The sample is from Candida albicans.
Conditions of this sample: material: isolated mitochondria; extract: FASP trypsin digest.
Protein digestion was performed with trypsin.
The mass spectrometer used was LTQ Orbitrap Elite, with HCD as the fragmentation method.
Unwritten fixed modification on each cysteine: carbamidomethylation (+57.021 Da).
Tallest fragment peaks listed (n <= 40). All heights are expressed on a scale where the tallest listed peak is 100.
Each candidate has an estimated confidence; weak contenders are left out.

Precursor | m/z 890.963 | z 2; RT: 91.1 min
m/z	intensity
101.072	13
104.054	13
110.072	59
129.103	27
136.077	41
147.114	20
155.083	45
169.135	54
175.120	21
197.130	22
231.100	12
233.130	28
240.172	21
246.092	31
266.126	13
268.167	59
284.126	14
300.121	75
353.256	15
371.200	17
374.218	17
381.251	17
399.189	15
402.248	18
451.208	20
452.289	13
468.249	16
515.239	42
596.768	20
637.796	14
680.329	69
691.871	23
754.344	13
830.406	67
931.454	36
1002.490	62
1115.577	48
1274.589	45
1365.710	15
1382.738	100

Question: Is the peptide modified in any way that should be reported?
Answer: Negative.

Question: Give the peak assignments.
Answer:
175.120 → y1
402.248 → y3
830.406 → y7
931.454 → y8
1002.490 → y9
1115.577 → y10
1382.738 → y13
691.871 → y13^2
300.121 → b3
399.189 → b4
1365.710 → y13-NH3
268.167 → PGI internal
381.251 → PGII internal
452.289 → PGIIA internal

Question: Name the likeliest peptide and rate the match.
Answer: {"SDPVPGIIATPSEDNLR": 0.99}

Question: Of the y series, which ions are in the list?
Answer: y1, y3, y7, y8, y9, y10 and y13.

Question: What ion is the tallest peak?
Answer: m/z: 1382.738 | Ion: y13 | Description: the last 13 residues (PGIIATPSEDNLR), charge 1+